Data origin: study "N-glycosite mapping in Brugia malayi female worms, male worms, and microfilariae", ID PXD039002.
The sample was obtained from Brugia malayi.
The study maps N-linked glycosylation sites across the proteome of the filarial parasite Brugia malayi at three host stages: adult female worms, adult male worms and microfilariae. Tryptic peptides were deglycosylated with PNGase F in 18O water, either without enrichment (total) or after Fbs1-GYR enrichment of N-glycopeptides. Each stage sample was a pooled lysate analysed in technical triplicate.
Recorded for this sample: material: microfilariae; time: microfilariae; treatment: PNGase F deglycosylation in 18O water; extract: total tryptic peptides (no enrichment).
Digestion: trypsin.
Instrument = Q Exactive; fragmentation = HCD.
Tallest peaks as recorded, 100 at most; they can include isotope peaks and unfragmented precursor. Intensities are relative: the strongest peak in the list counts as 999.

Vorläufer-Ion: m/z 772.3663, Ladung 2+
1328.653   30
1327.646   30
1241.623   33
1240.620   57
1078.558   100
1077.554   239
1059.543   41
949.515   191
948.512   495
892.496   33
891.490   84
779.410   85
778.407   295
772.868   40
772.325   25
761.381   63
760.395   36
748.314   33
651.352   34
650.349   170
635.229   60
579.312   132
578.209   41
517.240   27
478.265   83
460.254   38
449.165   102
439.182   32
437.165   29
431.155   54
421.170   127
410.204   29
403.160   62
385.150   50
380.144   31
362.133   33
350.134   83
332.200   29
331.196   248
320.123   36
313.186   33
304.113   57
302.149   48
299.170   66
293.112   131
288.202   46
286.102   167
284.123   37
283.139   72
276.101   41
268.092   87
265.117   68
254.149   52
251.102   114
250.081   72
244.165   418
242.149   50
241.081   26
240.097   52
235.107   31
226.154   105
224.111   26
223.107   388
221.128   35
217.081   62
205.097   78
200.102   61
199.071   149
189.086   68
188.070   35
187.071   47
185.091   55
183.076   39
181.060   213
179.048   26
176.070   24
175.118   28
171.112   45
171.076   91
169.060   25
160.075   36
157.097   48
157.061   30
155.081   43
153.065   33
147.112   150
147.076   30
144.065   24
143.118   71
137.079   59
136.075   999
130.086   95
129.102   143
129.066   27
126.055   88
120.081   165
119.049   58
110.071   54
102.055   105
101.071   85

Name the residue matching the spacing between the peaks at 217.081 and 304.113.
With a residue mass of 87.032, serine (S) matches the gap of 87.032.

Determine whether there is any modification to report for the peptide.
No.

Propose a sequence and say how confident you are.
1. ESSYEGIQATFSPK: 0.99

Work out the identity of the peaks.
y1+ at 147.112; y2+ at 244.165; y3+ at 331.196; y4+ at 478.265; y5+ at 579.312; y6+ at 650.349; y7+ at 778.407; y8+ at 891.490; y9+ at 948.512; y10+ at 1077.554; y11+ at 1240.620; y12+ at 1327.646; b2+ at 217.081; b3+ at 304.113; y1-H2O+ at 129.102; y1-NH3+ at 130.086; y2-H2O+ at 226.154; y3-H2O+ at 313.186; y4-H2O+ at 460.254; y7-H2O+ at 760.395; y7-NH3+ at 761.381; y10-H2O+ at 1059.543; b2-H2O+ at 199.071; b3-H2O+ at 286.102; b4-H2O+ at 449.165; b5-H2O+ at 578.209; b6-H2O+ at 635.229; b7-H2O+ at 748.314; a1+ at 102.055; a2+ at 189.086; int GI-CO at 143.118; int SP-CO at 157.097; int EG-H2O at 169.060; int GI at 171.112; int SP at 185.091; int EG at 187.071; int QA at 200.102; int SY-CO at 223.107; int FS at 235.107; int IQ at 242.149; int SY at 251.102; int YE-CO at 265.117; int YE at 293.112; int GIQ at 299.170; int YEG at 350.134; int SYE-H2O at 362.133; int SYE at 380.144; int SYEG at 437.165; immonium Q at 101.071; immonium F at 120.081; immonium Y at 136.075; immonium Y iso1 at 137.079; int SY-CO iso1 at 224.111; y3+ iso1 at 332.200; y6+ iso1 at 651.352; y7+ iso1 at 779.410; y8+ iso1 at 892.496; y9+ iso1 at 949.515; y10+ iso1 at 1078.558; y11+ iso1 at 1241.623; y12+ iso1 at 1328.653

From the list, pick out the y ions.
y1, y2, y3, y4, y5, y6, y7, y8, y9, y10, y11 and y12.

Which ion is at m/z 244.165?
The peak at m/z 244.165 belongs to y2+, i.e. the last 2 residues (PK), charge 1+.

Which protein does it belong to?
alpha-glucosidase (bma-atgp-1.3, A0A0H5S3T1), residues 40 to 53 (other genes whose proteins hold it: 2).